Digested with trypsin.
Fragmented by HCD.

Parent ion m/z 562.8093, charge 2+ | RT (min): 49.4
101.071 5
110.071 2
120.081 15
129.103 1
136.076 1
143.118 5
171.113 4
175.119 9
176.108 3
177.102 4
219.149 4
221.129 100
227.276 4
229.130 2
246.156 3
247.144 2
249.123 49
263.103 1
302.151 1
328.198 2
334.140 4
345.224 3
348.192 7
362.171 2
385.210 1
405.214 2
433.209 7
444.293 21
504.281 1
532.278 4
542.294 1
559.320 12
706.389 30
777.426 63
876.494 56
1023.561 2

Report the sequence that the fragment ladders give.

The precursor ion (m/z 562.8093, charge 2+) has a neutral mass of 1123.604 Da.

Here is the y series, read from the C-terminus and starting from water plus a proton (19.018):
y1 175.119: +156.101 = R
y2 246.156: +71.037 = A
y3 345.224: +99.068 = V
y4 444.293: +99.069 = V
y5 559.320: +115.027 = D
y6 706.389: +147.069 = F
y7 777.426: +71.037 = A
y8 876.494: +99.068 = V
y9 1023.561: +147.067 = F
Interval from the last y ion to the full peptide (MH+): 101.05 = T

b ladder as read from the N-terminus, with a proton (1.007) as the base:
b2 249.123: +248.116 = a mass that would fit F + T
b3 348.192: +99.069 = V

The match is TFVAFDVVAR (calculated mass 1123.603 Da).

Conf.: 99%
Interpreted peaks: y1 = 175.12; y2 = 246.16; y3 = 345.22; y4 = 444.29; y5 = 559.32; y6 = 706.39; y7 = 777.43; y8 = 876.49; y9 = 1023.56; b2 = 249.12; b3 = 348.19; y2-NH3 = 229.13; y3-NH3 = 328.20; y5-NH3 = 542.29; a2 = 221.13; int. VA-CO = 143.12; int. VA = 171.11; int. FV-CO = 219.15; int. FV = 247.14; int. FD = 263.10; int. AFD = 334.14; int. FDV = 362.17; int. DVVA = 385.21; int. VAFD = 433.21; immonium F = 120.08